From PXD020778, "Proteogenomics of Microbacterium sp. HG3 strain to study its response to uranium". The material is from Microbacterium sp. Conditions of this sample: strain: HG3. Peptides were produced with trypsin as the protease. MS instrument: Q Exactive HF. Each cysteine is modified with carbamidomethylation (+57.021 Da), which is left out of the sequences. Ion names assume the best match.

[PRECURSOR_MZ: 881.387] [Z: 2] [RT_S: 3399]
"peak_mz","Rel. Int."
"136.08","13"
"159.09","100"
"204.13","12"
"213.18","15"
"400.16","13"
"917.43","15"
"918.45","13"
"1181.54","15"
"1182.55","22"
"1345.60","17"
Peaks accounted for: 204.13 (y2 +GK), 917.43 (y9), 1181.54 (y11 +TY), 400.16 (b4-H2O), 136.08 (immonium Y), 159.09 (immonium W)
Best candidate: SGSWYTYDGDQLGQGK
Conf.: 60%
Measured neutral mass: 1760.759 Da